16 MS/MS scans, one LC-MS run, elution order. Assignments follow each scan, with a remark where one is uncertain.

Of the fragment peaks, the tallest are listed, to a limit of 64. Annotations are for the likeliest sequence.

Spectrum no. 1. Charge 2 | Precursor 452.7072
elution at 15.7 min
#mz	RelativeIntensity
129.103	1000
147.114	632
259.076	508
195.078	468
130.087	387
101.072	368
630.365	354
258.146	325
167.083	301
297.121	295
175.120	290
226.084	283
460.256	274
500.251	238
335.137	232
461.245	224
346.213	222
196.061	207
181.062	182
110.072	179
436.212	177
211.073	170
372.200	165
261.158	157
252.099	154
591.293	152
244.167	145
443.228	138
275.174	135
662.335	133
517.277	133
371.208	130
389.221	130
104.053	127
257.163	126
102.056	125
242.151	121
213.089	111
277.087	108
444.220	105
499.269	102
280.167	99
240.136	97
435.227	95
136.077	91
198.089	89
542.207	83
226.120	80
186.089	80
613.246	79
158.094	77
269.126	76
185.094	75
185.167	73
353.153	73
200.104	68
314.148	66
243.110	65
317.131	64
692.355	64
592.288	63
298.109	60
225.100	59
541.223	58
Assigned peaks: no ion series assigned
Rank 1: unidentified

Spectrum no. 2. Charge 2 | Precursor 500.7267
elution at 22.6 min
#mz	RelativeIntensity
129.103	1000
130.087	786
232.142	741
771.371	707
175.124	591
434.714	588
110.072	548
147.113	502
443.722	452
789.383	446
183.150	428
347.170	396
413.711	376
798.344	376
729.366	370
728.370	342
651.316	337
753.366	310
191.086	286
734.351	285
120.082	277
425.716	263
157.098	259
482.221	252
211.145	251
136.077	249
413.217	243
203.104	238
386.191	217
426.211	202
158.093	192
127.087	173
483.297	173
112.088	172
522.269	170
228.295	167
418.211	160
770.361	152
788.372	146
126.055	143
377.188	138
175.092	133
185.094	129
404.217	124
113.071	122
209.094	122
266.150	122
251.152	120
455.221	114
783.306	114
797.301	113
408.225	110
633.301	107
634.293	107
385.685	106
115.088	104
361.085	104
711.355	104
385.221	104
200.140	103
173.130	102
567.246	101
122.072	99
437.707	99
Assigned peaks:
mz,ion
147.113,y1 +K
408.225,y3 +NF
522.269,y4 +N
651.316,y5 +E
798.344,y6 +M[Oxidation]
203.104,b2 +TT
129.103,y1-H2O
130.087,y1-NH3
633.301,y5-H2O
634.293,y5-NH3
734.351,y6-CH4SO
185.094,b2-H2O
120.082,imm F
Rank 1: TTM[Oxidation]ENNFK (probable)
Precursor mass error: +5.7 ppm

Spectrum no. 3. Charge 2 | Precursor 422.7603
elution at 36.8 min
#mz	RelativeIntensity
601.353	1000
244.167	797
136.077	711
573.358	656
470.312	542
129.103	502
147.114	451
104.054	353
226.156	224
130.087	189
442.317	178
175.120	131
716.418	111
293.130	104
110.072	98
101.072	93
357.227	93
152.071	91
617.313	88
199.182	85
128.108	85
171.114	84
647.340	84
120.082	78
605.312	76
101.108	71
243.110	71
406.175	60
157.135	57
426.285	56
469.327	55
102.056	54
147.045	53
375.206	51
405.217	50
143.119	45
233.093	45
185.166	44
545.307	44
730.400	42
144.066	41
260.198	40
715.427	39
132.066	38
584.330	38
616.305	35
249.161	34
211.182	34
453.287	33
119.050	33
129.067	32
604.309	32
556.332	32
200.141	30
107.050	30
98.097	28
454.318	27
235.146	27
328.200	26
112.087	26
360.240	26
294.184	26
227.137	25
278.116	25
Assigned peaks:
mz,ion
147.114,y1 +K
244.167,y2 +P
375.206,y3 +M
357.227,b3 +RVT
470.312,b4 +I
601.353,b5 +M
129.103,y1-H2O
130.087,y1-NH3
226.156,y2-H2O
453.287,b4-NH3
584.330,b5-NH3
442.317,a4
573.358,a5
101.108,imm K
104.054,imm M
112.087,imm R-NH3
Rank 1: RVTIMPK (uncertain)

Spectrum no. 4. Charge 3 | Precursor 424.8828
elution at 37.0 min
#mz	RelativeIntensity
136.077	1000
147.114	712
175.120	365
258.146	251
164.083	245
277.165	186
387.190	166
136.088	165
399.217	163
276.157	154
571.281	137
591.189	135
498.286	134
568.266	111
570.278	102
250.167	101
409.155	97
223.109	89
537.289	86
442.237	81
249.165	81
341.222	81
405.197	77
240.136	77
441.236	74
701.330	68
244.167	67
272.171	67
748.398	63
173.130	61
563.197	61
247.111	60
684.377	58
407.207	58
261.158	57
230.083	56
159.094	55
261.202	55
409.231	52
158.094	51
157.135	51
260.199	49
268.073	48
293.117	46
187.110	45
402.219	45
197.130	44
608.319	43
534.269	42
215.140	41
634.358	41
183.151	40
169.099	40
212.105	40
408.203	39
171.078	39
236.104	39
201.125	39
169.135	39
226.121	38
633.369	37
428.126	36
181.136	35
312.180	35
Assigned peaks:
mz,ion
175.120,y1 +R
312.180,y2 +H
399.217,y3 +S
498.286,y4 +V
158.094,y1-NH3
226.121,b2-NH3
272.171,a3
159.094,imm W
Rank 1: KNGWGTMVSHR (outside chance)

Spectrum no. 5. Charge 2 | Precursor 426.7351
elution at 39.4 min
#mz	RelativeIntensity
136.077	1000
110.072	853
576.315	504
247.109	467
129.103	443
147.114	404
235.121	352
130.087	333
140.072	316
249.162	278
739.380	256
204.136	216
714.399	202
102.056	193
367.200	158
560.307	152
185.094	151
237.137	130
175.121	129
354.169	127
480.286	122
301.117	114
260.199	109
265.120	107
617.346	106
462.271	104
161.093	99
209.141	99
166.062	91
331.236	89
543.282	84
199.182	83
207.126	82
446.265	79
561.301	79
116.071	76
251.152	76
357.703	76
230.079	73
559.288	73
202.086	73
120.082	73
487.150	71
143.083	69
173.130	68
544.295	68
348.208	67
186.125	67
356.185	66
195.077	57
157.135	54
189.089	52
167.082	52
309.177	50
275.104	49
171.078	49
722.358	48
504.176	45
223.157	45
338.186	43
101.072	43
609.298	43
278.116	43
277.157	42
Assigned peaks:
mz,ion
175.121,y1 +R
462.271,y4 +SLS
576.315,y5 +N
739.380,y6 +Y
277.157,b2 +LY
559.288,y5-NH3
722.358,y6-NH3
249.162,a2
136.077,imm Y
Rank 1: LYNSLSR (favoured)

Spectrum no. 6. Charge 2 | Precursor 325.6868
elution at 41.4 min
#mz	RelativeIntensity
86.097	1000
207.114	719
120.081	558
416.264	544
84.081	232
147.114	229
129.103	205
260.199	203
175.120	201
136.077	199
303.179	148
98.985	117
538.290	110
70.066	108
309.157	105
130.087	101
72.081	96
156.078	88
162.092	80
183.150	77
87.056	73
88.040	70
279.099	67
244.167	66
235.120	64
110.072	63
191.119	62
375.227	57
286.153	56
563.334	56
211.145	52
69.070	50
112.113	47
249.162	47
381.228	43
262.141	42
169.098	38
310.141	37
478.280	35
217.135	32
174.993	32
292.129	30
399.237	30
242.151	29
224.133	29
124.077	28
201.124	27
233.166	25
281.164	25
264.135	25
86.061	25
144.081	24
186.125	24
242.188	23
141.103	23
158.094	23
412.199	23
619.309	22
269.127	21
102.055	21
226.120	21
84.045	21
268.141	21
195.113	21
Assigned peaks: no ion series assigned
Rank 1: unassigned

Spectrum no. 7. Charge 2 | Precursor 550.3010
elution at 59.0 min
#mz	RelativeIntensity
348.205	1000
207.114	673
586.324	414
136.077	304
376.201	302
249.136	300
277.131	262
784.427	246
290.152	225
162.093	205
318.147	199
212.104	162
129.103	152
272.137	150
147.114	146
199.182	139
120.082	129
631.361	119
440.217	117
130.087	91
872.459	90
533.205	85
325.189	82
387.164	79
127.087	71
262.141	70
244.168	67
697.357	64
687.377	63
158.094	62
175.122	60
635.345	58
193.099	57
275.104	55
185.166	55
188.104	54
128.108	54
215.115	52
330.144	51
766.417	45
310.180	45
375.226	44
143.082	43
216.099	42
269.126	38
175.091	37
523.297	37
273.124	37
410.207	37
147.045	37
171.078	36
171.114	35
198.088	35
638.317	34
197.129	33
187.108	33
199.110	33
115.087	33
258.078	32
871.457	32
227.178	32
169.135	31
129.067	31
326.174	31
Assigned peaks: no ion series assigned
Rank 1: not identified

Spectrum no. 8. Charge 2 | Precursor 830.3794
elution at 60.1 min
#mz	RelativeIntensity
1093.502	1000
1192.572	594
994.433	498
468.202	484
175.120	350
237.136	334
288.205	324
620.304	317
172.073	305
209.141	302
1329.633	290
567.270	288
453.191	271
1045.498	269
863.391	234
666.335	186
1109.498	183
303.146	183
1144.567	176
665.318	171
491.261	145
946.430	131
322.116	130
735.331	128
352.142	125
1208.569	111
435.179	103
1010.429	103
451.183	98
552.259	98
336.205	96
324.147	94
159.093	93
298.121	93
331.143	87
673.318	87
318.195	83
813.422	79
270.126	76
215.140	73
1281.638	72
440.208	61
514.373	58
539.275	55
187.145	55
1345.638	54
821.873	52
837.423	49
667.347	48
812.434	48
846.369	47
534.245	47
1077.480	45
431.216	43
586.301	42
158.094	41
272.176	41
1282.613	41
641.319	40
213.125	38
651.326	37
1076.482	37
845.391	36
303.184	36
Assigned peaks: no ion series assigned
Rank 1: none found

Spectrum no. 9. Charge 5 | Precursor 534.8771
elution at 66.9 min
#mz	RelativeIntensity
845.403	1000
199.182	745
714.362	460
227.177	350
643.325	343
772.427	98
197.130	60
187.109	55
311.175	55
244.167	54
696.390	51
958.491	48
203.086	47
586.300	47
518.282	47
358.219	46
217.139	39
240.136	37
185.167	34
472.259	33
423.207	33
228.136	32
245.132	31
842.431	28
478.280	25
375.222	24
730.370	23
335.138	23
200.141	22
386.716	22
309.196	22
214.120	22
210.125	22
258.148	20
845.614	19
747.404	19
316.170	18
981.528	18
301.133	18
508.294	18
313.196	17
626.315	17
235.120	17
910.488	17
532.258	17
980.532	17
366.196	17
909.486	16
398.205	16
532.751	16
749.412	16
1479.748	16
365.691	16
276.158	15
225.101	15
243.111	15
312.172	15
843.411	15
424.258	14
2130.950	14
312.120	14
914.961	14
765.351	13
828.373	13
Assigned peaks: no ion series assigned
Rank 1: unidentified

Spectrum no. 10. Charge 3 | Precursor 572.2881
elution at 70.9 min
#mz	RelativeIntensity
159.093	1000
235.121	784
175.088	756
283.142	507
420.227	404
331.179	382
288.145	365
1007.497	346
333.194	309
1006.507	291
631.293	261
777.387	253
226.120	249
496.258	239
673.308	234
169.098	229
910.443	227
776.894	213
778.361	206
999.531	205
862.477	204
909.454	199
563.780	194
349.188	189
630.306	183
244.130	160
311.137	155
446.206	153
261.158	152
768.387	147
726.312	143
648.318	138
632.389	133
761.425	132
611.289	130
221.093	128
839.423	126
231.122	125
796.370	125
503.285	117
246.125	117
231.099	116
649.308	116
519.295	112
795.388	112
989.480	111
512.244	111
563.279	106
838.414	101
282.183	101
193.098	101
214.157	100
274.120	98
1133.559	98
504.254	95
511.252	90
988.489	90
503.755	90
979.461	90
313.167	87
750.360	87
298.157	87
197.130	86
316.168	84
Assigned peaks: no ion series assigned
Rank 1: unassigned

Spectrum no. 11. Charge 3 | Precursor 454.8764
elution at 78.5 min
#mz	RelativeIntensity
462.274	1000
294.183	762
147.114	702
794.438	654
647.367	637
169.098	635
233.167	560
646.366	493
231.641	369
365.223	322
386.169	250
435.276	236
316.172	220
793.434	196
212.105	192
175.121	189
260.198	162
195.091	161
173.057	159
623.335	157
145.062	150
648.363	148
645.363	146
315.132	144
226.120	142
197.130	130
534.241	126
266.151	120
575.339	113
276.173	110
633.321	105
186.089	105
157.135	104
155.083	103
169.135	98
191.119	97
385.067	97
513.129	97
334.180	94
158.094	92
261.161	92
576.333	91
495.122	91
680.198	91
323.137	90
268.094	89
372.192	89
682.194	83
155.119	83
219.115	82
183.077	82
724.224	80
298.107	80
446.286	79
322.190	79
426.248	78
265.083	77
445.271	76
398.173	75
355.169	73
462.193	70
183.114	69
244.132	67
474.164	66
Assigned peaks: no ion series assigned
Rank 1: none found

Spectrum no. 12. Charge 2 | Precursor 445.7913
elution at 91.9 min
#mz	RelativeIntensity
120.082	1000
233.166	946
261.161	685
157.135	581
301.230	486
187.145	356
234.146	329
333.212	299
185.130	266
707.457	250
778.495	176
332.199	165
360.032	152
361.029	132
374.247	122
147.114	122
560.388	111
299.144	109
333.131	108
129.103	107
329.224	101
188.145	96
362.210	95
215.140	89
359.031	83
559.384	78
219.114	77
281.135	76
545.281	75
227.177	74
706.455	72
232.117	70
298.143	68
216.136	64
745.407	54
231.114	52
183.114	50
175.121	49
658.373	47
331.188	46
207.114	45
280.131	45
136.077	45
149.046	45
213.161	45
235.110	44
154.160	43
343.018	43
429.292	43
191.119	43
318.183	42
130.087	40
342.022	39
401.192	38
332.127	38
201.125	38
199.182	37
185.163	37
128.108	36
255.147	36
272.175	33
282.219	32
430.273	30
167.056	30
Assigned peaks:
mz,ion
147.114,y1 +K
234.146,y2 +S
333.212,y3 +V
559.384,y5 +II
706.455,y6 +F
185.130,b2 +LA
332.199,b3 +F
129.103,y1-H2O
130.087,y1-NH3
216.136,y2-H2O
215.140,y4-NH3(2+)
157.135,a2
374.247,int(FII)
120.082,imm F
Rank 1: LAFIIVSK (favoured)

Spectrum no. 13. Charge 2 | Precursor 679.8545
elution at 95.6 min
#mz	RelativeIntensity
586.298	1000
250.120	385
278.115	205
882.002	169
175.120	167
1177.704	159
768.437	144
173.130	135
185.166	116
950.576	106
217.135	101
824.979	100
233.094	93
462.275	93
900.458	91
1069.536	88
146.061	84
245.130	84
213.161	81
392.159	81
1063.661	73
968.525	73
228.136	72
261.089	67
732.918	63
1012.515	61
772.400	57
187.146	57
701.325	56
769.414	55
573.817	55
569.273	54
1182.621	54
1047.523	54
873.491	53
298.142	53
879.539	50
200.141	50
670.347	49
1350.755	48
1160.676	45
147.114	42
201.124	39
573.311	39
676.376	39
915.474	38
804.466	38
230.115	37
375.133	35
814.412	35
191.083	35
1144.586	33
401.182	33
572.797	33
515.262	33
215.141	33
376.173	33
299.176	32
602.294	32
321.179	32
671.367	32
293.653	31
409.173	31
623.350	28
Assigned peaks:
mz,ion
147.114,y1 +K
321.179,y3 +SS
670.347,y6 +SYV
769.414,y7 +V
900.458,y8 +M
1047.523,y9 +F
1144.586,y10 +P
572.797,y10(2+)
215.141,b2 +IT
515.262,y9-H2O(2+)
671.367,b6-H2O
187.146,a2
Rank 1: ITPFMVSYVSSK (probable)
Precursor mass error: -0.5 ppm

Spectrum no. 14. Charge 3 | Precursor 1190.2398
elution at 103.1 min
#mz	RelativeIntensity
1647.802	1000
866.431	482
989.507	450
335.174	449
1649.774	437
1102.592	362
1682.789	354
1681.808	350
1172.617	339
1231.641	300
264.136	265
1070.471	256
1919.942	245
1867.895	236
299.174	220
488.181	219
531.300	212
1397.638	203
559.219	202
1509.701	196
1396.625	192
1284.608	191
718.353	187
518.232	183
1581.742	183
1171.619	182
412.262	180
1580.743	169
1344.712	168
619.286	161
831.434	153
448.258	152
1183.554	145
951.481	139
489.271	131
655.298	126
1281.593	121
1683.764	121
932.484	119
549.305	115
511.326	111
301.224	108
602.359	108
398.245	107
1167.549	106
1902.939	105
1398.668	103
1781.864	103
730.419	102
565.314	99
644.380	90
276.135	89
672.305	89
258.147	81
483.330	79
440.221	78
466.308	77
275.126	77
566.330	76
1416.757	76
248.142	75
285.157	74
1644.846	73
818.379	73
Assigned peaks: no ion series assigned
Rank 1: not identified

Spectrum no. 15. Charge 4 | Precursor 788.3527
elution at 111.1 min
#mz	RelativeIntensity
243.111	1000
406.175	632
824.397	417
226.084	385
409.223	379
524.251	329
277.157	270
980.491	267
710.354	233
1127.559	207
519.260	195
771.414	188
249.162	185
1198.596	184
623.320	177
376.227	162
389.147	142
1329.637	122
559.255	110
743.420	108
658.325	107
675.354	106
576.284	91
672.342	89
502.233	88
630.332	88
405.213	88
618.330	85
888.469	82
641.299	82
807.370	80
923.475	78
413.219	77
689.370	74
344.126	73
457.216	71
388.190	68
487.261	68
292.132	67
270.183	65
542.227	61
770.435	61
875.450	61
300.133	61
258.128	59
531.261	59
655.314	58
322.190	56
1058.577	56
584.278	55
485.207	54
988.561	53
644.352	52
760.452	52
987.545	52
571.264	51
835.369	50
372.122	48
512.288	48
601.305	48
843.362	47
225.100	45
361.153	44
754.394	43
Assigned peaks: no ion series assigned
Rank 1: no reliable match

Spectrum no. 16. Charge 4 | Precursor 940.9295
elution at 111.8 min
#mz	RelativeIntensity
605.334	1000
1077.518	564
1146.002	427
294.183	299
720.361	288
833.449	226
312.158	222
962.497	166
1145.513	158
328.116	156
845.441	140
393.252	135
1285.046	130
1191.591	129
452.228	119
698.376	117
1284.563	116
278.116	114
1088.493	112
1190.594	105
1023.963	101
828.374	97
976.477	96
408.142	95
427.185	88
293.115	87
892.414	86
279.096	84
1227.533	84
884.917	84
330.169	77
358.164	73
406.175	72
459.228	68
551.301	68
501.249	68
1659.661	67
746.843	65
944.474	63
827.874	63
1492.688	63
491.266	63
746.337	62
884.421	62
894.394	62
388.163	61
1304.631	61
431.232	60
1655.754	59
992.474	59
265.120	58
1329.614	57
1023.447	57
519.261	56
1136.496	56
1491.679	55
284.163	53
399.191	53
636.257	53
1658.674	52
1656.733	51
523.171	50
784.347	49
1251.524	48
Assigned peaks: no ion series assigned
Rank 1: unidentified
Several fragments fit a peptide of similar m/z: GFNSLLGSHYDHYYLDYEDYNIDEIDPDVFK/4 at m/z 939.93, with y2 294.183, y3 393.252, b4 406.175, y5 605.334, y6 720.361, y10 1190.594, y11 1304.631

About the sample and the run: The sample under study is from Bombyx mori. Conditions of this sample: material: whole animal; time: egg, freshly laid (white); stage: egg. Protease used: trypsin. Mass spectrometer: Orbitrap Exploris 480. Fragmentation method: HCD.